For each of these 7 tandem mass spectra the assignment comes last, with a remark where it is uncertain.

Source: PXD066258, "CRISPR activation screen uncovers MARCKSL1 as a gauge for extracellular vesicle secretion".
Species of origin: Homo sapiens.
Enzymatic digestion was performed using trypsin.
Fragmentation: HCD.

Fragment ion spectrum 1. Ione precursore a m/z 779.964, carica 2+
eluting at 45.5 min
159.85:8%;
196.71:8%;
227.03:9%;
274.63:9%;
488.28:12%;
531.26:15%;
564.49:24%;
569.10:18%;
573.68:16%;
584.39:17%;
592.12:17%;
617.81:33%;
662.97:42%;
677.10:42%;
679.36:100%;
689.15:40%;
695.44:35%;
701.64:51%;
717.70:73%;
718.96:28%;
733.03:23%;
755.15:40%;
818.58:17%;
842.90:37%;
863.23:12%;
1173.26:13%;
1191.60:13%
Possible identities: none found
Observed mass: 1557.913 Da

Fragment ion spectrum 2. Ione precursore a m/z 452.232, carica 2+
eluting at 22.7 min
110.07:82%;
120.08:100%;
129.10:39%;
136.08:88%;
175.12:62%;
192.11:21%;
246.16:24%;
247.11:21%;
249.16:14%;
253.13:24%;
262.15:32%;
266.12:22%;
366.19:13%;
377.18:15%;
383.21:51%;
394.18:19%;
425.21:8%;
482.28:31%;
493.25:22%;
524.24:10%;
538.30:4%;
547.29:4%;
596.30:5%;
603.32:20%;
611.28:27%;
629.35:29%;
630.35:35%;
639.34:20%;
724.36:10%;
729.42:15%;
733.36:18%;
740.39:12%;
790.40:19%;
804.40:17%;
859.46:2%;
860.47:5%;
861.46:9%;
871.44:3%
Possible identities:
  YTTLSYR (good, 90%)
Molecular formula: C41H62N10O13
Explained intensity: 23%
Observed mass: 902.449 Da
Residues the ladder does not order: S5-Y6
Annotated peaks: [(175.12, "y(1)+"), (425.21, "y(3)+"), (538.30, "y(4)+"), (639.34, "y(5)+"), (740.39, "y(6)+"), (247.11, "b(2)-H2O+"), (136.08, "immonium Y")]

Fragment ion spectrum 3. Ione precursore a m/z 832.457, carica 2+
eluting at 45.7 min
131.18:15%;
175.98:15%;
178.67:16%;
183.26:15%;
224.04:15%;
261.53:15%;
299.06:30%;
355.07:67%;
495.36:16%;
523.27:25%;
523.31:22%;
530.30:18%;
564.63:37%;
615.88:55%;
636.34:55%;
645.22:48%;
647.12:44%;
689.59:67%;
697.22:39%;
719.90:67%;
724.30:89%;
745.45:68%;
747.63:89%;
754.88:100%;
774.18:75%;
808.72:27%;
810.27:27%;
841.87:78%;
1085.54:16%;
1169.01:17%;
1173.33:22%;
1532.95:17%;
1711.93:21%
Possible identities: no reliable match
Observed mass: 1662.899 Da

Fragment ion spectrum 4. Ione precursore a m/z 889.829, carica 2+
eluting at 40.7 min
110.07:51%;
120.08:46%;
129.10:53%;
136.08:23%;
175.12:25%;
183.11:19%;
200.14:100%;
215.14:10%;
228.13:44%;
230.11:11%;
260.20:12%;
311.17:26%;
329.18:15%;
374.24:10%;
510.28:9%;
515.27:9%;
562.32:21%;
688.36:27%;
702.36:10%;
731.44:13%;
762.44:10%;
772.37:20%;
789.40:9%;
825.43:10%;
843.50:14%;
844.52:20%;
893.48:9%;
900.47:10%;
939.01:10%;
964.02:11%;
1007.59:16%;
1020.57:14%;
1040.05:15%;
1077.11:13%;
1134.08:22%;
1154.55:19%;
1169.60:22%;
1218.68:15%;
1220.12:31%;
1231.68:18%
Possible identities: none found
Observed mass: 1777.643 Da

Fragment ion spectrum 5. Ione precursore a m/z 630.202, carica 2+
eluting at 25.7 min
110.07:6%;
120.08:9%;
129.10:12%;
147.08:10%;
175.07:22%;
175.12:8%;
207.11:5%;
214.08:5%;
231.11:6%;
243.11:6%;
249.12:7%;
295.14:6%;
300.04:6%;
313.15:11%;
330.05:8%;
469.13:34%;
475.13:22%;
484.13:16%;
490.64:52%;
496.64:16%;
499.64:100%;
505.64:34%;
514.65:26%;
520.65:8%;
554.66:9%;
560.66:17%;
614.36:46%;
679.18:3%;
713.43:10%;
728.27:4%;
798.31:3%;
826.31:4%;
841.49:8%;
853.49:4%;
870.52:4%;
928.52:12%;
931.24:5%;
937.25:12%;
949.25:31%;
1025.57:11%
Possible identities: unassigned
Observed mass: 1258.389 Da

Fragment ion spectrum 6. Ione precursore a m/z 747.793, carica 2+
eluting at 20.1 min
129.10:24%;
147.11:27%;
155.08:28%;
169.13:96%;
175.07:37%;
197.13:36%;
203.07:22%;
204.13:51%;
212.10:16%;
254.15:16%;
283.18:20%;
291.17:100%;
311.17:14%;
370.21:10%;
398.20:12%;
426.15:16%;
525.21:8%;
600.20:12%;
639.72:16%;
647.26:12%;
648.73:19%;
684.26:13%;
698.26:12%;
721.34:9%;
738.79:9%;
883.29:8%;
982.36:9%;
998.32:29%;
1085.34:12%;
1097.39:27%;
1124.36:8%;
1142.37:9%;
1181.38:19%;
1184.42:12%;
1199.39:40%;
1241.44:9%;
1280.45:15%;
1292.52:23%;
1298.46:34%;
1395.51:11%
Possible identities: no confident match
Observed mass: 1493.571 Da

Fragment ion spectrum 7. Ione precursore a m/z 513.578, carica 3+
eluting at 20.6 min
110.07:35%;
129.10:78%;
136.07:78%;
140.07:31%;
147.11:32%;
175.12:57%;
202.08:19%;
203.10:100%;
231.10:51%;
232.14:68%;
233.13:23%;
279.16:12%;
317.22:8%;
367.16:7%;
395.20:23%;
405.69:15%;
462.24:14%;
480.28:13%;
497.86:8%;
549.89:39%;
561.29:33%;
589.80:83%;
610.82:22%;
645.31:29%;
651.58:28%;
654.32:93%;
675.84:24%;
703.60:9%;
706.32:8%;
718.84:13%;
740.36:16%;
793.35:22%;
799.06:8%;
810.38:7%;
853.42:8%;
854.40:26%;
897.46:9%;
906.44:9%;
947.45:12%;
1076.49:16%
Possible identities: no confident match
Observed mass: 1537.712 Da